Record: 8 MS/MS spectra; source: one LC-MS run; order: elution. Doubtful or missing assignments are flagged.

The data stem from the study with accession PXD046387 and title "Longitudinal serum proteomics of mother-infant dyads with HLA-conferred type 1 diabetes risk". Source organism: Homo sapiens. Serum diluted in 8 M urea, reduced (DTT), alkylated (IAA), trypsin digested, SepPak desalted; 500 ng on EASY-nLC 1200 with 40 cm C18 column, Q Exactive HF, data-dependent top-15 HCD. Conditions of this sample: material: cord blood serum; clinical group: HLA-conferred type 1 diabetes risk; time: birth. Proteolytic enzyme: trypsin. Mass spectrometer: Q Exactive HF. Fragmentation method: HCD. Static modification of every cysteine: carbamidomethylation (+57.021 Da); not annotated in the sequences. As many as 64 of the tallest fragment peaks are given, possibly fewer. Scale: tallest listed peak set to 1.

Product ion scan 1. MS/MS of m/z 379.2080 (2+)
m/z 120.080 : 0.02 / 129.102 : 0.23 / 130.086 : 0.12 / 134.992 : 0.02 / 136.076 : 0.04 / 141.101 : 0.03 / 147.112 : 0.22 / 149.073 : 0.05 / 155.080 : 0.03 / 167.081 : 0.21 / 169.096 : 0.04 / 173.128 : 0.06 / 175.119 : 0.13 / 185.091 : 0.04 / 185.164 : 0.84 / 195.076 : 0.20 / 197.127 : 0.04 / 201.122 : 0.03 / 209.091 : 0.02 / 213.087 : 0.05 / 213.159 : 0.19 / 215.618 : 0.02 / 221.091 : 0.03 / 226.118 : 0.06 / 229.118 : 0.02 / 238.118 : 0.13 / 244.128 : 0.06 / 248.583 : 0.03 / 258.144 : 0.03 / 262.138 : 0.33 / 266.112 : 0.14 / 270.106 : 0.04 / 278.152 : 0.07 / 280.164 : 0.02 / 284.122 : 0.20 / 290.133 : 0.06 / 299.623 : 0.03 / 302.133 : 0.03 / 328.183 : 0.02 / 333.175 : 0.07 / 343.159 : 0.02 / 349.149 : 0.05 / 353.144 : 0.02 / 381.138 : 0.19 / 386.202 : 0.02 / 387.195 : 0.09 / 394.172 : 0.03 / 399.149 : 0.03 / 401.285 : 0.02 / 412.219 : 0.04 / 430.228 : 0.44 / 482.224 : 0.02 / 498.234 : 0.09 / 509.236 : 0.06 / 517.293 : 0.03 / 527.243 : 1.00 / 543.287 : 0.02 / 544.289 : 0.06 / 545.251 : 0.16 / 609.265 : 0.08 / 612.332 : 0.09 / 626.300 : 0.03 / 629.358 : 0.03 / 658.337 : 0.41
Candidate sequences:
1. VLS(fo)PADK - 0.90
Peaks accounted for: [(527.243, "y5-H2O"), (185.164, "a2"), (430.228, "y4"), (658.337, "y6"), (262.138, "y2"), (129.102, "y1-H2O"), (147.112, "y1"), (284.122, "internal S(fo)PA"), (195.076, "internal S(fo)P-H2O"), (213.159, "b2"), (545.251, "y5"), (266.112, "internal S(fo)PA-H2O"), (130.086, "y1-NH3"), (333.175, "y3"), (244.128, "y2-H2O"), (213.087, "internal S(fo)P"), (185.091, "internal S(fo)P-CO"), (169.096, "internal PA"), (412.219, "y4-H2O"), (201.122, "internal LS(fo)-CO"), (141.101, "internal PA-CO"), (399.149, "internal S(fo)PAD"), (229.118, "internal LS(fo)"), (215.618, "y4++"), (328.183, "b3")]

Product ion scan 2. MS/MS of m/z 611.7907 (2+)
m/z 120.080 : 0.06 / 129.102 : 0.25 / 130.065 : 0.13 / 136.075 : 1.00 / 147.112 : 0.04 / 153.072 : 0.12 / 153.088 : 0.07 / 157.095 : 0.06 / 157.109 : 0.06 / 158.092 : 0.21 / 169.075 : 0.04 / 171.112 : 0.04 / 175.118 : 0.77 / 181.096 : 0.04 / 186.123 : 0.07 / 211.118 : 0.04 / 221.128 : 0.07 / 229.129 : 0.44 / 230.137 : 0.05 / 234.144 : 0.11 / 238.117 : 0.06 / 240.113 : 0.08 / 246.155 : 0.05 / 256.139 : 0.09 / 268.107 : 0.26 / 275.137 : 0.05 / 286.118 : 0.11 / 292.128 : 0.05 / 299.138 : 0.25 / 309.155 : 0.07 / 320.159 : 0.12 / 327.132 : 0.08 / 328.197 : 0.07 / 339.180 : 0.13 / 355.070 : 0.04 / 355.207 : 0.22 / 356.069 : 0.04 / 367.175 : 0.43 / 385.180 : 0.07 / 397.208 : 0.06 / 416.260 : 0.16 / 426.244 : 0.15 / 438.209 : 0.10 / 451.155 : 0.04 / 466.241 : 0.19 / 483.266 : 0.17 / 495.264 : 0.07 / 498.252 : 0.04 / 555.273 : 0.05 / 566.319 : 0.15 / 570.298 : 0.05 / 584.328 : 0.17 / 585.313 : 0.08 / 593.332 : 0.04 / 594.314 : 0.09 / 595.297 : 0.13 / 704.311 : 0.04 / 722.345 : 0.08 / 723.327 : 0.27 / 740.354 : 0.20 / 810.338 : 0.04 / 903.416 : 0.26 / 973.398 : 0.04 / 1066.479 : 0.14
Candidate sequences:
1. GVYYQGGTYSK - 0.99
Peaks accounted for: [(136.075, "imm Y"), (723.327, "y7-NH3"), (903.416, "y8"), (129.102, "a2"), (740.354, "y7"), (1066.479, "y9"), (320.159, "b3"), (234.144, "y2"), (722.345, "y7-H2O"), (397.208, "y3"), (157.095, "b2"), (555.273, "y5"), (147.112, "y1"), (498.252, "y4")]

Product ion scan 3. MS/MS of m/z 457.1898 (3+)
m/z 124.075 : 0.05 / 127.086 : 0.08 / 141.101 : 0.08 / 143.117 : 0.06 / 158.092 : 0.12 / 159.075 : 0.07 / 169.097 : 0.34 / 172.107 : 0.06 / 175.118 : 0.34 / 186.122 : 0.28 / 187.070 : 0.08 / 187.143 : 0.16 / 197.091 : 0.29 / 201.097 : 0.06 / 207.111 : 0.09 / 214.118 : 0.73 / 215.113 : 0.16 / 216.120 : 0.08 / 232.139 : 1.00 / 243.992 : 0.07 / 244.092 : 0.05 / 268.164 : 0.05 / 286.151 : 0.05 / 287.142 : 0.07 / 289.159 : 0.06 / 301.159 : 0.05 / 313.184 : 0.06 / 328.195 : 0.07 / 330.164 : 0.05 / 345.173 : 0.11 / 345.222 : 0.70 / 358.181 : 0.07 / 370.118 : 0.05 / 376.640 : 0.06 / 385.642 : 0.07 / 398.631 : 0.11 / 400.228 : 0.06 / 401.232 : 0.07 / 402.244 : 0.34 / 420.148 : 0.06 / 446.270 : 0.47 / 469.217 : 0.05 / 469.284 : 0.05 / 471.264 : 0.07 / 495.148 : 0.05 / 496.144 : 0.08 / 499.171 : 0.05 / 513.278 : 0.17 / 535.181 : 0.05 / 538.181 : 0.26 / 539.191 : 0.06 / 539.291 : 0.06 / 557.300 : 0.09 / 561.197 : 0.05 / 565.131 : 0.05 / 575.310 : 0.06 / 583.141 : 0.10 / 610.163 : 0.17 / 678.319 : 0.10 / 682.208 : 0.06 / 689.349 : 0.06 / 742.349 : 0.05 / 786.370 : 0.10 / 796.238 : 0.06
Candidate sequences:
1. VNVEDAGGETLGR + an iron(III) ion in place of three protons (+52.911 Da) (site open) - 0.90
Peaks accounted for: [(232.139, "y2"), (214.118, "b2"), (345.222, "y3"), (446.270, "y4"), (175.118, "y1"), (197.091, "b2-NH3"), (186.122, "a2"), (610.163, "b5"), (215.113, "y2-NH3"), (158.092, "y1-NH3"), (557.300, "y5-H2O"), (187.070, "internal DA"), (328.195, "y3-NH3"), (159.075, "internal DA-CO"), (689.349, "y7"), (575.310, "y5"), (313.184, "b3"), (244.092, "internal DAG")]

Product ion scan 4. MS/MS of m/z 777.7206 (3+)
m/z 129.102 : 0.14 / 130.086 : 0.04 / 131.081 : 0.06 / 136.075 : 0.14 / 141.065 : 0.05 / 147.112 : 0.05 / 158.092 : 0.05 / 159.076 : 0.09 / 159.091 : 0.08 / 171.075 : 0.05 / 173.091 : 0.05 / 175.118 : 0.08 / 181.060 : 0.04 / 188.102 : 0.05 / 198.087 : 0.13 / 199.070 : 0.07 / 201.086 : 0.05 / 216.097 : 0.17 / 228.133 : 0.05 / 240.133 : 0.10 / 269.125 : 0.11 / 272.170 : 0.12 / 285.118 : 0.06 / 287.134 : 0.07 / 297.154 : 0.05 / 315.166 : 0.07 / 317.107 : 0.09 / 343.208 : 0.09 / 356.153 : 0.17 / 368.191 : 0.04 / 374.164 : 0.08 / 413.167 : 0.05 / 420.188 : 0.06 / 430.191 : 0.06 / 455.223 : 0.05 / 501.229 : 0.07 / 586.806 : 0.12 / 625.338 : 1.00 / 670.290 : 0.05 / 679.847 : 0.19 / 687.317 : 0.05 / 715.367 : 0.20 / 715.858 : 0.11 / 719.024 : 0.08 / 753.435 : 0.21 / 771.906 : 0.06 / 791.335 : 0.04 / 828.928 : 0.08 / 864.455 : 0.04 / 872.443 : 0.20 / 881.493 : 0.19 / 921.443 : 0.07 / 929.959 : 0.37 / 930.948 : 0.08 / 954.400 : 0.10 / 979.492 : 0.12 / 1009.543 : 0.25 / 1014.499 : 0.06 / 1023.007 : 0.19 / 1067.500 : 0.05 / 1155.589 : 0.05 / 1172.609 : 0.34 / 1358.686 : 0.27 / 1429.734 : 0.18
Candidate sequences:
1. ASQSVS(fo)SNLAWYQQKPGQAPR - 0.85
Peaks accounted for: [(625.338, "y6"), (929.959, "y16++"), (1172.609, "y10"), (1358.686, "y11"), (1009.543, "y9"), (753.435, "y7"), (715.367, "y12++"), (872.443, "y15++"), (1023.007, "y18++"), (881.493, "y8"), (679.847, "y11++"), (1429.734, "y12"), (216.097, "internal SQ"), (356.153, "b4-H2O"), (136.075, "imm Y"), (198.087, "internal SQ-H2O"), (586.806, "y10++"), (979.492, "y17++"), (272.170, "y2"), (269.125, "b3-H2O"), (343.208, "y3"), (159.076, "b2"), (317.107, "internal S(fo)SN"), (159.091, "imm W"), (930.948, "b17++"), (828.928, "y14++"), (374.164, "b4"), (175.118, "y1"), (921.443, "y16-NH3++"), (287.134, "b3"), (315.166, "internal QSV"), (430.191, "internal QSVS(fo)"), (1014.499, "y18-NH3++"), (420.188, "internal YQQ"), (131.081, "a2"), (771.906, "y13++"), (141.065, "b2-H2O"), (455.223, "b5-H2O"), (297.154, "internal QAP"), (1155.589, "y10-NH3"), (228.133, "internal NL"), (188.102, "internal SQ-CO"), (158.092, "y1-NH3"), (864.455, "y8-NH3")]

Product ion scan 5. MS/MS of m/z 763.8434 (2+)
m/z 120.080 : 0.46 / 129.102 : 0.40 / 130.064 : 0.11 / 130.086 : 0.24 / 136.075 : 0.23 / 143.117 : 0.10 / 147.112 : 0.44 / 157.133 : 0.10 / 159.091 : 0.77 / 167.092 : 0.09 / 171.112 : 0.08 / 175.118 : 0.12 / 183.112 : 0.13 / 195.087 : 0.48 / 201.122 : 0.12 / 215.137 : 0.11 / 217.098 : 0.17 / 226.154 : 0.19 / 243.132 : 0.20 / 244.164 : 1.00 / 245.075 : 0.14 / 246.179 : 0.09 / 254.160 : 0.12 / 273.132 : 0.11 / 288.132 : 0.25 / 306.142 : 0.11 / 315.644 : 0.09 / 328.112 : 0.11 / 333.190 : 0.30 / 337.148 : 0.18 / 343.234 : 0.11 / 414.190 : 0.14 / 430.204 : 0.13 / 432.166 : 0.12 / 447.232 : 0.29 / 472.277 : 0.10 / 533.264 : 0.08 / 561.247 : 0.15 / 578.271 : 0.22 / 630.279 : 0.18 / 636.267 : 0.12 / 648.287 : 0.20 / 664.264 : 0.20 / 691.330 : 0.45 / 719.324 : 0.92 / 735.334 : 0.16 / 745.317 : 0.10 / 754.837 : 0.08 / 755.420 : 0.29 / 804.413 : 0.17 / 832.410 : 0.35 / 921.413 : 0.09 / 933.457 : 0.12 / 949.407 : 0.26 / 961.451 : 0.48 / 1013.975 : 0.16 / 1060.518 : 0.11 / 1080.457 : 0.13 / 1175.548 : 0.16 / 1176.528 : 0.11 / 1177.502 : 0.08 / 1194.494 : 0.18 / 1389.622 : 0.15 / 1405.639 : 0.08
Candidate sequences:
1. HGTDD(-h2o)GVVWMNWK - 0.35
2. HGTD(-h2o)DGVVWMNWK - 0.35
3. HGT(-h2o)DDGVVWMNWK - 0.20
Same sequence; the site is what is uncertain.
Peaks accounted for for the leading candidate: [(159.091, "imm W"), (195.087, "b2"), (147.112, "y1"), (129.102, "y1-H2O"), (333.190, "y2"), (447.232, "y3"), (949.407, "b9"), (130.086, "y1-NH3"), (578.271, "y4"), (664.264, "b7"), (1194.494, "b11"), (561.247, "y4-NH3"), (1389.622, "y12"), (1080.457, "b10"), (430.204, "y3-NH3"), (636.267, "a7"), (432.166, "internal WMN"), (745.317, "b8-H2O"), (921.413, "a9"), (167.092, "a2"), (754.837, "prec-H2O++")]

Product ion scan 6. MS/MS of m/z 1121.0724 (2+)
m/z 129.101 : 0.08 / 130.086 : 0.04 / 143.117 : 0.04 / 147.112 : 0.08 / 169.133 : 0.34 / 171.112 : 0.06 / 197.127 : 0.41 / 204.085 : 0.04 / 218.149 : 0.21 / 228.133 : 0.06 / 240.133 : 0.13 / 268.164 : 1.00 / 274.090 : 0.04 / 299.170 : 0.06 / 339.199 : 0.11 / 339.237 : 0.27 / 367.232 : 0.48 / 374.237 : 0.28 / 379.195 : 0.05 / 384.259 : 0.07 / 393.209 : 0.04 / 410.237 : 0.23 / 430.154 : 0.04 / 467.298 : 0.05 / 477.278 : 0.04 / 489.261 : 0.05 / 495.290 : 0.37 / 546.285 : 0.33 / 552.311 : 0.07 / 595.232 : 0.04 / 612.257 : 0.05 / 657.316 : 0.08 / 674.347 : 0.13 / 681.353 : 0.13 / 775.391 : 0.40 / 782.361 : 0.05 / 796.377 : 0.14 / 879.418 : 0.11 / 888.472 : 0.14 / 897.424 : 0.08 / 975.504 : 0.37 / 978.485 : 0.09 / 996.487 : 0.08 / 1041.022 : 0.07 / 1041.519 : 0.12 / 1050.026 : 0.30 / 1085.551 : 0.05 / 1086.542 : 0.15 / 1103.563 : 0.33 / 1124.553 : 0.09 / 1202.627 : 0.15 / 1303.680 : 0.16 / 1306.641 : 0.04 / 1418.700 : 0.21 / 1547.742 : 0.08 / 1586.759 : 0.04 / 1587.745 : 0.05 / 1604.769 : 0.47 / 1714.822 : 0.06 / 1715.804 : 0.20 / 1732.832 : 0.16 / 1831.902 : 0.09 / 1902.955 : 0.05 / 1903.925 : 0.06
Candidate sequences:
1. (carb)-VPVAVQGEDTVQSLTQGDGVAK - 0.45
Peaks accounted for: [(268.164, "internal PVA"), (367.232, "internal PVAV"), (1604.769, "y16"), (197.127, "internal PV"), (775.391, "y8"), (975.504, "y10"), (495.290, "internal PVAVQ"), (169.133, "internal PV-CO"), (546.285, "y6"), (1103.563, "y11"), (1050.026, "y21++"), (374.237, "y4"), (410.237, "b4"), (1418.700, "y14"), (218.149, "y2"), (1715.804, "y17-NH3"), (1732.832, "y17"), (1303.680, "y13"), (1202.627, "y12"), (1086.542, "y11-NH3"), (888.472, "y9"), (674.347, "y7"), (240.133, "b2"), (1041.519, "y21-NH3++"), (339.199, "b3"), (1831.902, "y18"), (657.316, "y7-NH3"), (147.112, "y1"), (1547.742, "y15"), (129.101, "y1-H2O"), (1041.022, "y21-H2O++"), (552.311, "internal PVAVQG"), (299.170, "internal AVQ"), (171.112, "internal VA"), (1714.822, "y17-H2O"), (228.133, "internal VQ"), (1587.745, "y16-NH3"), (489.261, "y5"), (1085.551, "y11-H2O"), (130.086, "y1-NH3"), (1586.759, "y16-H2O"), (143.117, "internal VA-CO"), (430.154, "internal QGED")]

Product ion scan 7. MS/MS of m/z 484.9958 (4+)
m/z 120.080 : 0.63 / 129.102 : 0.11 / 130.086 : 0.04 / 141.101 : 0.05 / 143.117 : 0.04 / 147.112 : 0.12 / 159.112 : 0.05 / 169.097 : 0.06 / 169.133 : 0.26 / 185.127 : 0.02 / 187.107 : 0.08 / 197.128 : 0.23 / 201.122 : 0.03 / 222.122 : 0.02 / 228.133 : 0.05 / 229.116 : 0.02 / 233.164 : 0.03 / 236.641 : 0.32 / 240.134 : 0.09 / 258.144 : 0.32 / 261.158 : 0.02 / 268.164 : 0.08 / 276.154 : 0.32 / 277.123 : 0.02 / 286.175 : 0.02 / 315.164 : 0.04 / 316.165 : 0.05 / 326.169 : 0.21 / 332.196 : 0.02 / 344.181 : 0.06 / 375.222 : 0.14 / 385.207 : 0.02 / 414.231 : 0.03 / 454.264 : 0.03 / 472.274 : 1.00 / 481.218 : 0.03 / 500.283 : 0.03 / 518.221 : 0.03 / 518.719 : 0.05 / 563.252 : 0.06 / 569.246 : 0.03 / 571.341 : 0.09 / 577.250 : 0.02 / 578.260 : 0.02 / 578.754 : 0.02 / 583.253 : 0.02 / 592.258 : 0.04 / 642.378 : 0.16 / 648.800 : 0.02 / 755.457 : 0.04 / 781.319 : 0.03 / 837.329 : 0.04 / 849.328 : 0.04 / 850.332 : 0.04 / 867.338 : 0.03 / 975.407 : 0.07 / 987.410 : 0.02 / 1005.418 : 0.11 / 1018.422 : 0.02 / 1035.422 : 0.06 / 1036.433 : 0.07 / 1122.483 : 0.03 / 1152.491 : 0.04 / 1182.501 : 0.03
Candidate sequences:
1. VSVQLEASPAFLAVPVEK and an iron(III) ion in place of three protons (+52.911 Da), position not fixed by the fragments - 0.90
Peaks accounted for: [(472.274, "y4"), (120.080, "imm F"), (276.154, "y2"), (258.144, "y2-H2O"), (236.641, "y4++"), (169.133, "internal VP-CO"), (197.128, "internal VP"), (326.169, "internal PVE"), (642.378, "y6"), (375.222, "y3"), (147.112, "y1"), (129.102, "y1-H2O"), (571.341, "y5"), (268.164, "b3-H2O"), (187.107, "b2"), (1036.433, "b10 isotope"), (169.097, "b2-H2O"), (1035.422, "b10"), (228.133, "internal VQ"), (159.112, "a2"), (316.165, "internal PAF"), (315.164, "internal SVQ"), (130.086, "y1-NH3"), (850.332, "b8-H2O isotope"), (755.457, "y7"), (849.328, "b8-H2O"), (414.231, "b4"), (233.164, "internal FL-CO"), (867.338, "b8"), (454.264, "y4-H2O"), (1182.501, "b11"), (500.283, "internal PAFLA"), (201.122, "internal VE-CO"), (261.158, "internal FL"), (185.127, "internal LA"), (229.116, "internal VE"), (286.175, "b3"), (332.196, "internal AFL")]

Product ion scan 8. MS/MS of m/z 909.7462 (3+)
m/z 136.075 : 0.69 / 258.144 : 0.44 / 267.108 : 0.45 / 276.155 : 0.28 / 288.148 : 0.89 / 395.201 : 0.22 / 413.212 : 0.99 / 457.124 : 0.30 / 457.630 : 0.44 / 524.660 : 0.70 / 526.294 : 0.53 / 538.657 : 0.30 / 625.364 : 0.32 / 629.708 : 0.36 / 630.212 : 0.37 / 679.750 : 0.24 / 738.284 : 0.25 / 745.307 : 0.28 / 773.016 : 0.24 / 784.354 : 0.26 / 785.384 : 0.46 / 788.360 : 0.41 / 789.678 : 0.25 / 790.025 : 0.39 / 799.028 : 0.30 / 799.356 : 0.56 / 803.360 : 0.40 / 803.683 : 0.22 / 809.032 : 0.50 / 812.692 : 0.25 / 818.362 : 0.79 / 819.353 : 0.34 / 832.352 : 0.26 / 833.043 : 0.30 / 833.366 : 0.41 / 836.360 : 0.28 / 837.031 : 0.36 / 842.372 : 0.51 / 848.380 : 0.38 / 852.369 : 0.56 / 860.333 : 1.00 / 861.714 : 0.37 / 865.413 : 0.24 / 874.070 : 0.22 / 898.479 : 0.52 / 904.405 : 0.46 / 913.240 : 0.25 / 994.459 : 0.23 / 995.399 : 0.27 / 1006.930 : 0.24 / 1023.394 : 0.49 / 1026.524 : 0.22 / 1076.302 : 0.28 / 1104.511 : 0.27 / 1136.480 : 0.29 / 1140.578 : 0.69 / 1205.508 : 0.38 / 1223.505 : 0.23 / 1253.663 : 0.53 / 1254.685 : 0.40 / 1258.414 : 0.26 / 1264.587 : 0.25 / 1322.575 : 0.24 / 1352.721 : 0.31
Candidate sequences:
1. RMPCAEDYLSVVLNQLCVLHEK + an iron(III) ion in place of three protons (+52.911 Da) (site open) - 0.90
Peaks accounted for: [(413.212, "y3"), (288.148, "b2"), (1140.578, "y9"), (136.075, "imm Y"), (1253.663, "y10"), (526.294, "y4"), (898.479, "y7"), (785.384, "y6"), (258.144, "y2-H2O"), (630.212, "b10-NH3++"), (629.708, "b10-H2O++"), (625.364, "y5"), (1352.721, "y11"), (457.124, "b7++"), (538.657, "b8++"), (745.307, "b6"), (276.155, "y2"), (1076.302, "b8"), (1258.414, "b10-H2O"), (913.240, "b7"), (679.750, "b11-NH3++"), (395.201, "y3-H2O"), (1026.524, "y8")]